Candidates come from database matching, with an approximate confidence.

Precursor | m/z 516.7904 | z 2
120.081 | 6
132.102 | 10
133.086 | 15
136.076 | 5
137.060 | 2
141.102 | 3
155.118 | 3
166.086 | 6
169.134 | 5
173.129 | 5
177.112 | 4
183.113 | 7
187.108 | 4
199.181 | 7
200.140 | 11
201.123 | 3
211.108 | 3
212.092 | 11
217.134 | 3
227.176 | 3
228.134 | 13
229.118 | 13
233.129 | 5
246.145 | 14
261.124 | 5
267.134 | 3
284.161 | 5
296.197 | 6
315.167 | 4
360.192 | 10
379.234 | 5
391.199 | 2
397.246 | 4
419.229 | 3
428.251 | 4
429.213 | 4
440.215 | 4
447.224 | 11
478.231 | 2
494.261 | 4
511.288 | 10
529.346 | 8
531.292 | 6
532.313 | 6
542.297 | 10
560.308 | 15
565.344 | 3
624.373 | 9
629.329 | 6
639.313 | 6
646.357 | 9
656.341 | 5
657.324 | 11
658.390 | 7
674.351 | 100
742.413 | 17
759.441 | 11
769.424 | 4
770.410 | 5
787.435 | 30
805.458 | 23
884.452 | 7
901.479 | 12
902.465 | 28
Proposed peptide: YPVSLNINL
Match probability: 0.95
Other possibilities: none close
Modifications: none | Formula: C48H77N11O14 | Calculated monoisotopic mass: 1031.5651 Da | Precursor mass error: +1.1 ppm | Share of listed intensity explained: 64% | Cleavages seen: 7 of 8 | Protein: Epithelial sodium channel subunit alpha (SCNN1A, P37088) | Species: Homo sapiens | Order taken from the database: Y1-P2
Fragment matches: {"b6": 674.351, "b7": 787.435, "b5": 560.308, "y2": 246.145, "y2-H2O": 228.134, "y2-NH3": 229.118, "b8": 901.479, "b4": 447.224, "b6-NH3": 657.324, "a7": 759.441, "PVSLN internal": 511.288, "y1": 132.102, "b3": 360.192, "b5-H2O": 542.297, "PVSLNI internal": 624.373, "a6": 646.357, "b8-NH3": 884.452, "SL-H2O internal": 183.113, "a5": 532.313, "b7-NH3": 770.410, "Imm-Y": 136.076, "b6-H2O": 656.341, "a2": 233.129, "PVS internal": 284.161, "b2": 261.124, "SL-CO internal": 173.129, "SLNI internal": 428.251, "PVSL internal": 397.246, "b4-H2O": 429.213, "SLN internal": 315.167, "b7-H2O": 769.424, "VS internal": 187.108, "SL internal": 201.123, "a4": 419.229}

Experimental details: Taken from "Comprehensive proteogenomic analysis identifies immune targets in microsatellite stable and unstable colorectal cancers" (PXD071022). Species of origin: Homo sapiens. Sample details: material: primary tumor tissue (rectum); clinical group: rectum adenocarcinoma; extract: HLA class I peptides (W6/32 immunoprecipitation). Protease: none. Acquired on Orbitrap Ascend.